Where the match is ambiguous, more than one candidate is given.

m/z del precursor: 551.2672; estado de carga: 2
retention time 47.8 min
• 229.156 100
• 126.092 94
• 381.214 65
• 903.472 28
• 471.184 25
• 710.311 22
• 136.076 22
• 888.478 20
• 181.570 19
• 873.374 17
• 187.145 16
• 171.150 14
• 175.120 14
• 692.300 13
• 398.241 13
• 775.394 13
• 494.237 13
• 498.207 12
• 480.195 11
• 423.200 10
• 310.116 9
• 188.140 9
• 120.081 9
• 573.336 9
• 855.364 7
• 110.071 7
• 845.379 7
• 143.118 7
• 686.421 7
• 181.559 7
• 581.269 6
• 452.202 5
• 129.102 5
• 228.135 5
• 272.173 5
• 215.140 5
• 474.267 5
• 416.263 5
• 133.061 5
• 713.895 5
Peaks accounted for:
| m/z | ion |
|---|---|
| 110.071 | imm(H) |
| 136.076 | imm(Y) |
| 229.156 | y2 |
| 310.116 | b3 |
| 423.200 | b4 |
| 494.237 | b5 |
| 581.269 | b6 |
| 692.300 | b7-H2O |
| 710.311 | b7 |
| 845.379 | a8 |
| 855.364 | b8-H2O |
| 873.374 | b8 |
Peptide candidates:
* GHDLASEYPL, probability 99%
Molecular formula: C49H72N12O17; Intensity explained: 35%; Bond coverage: 6 of 9; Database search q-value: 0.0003; Protein match: Cystine transporter (ERS1, P17261); Neutral mass: 1100.520 Da

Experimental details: organism=Saccharomyces cerevisiae. Recorded for this sample: material: cells; medium: medium lacking leucine and uracil. The protease here was trypsin. Spectra from Orbitrap Eclipse, fragmentation method HCD.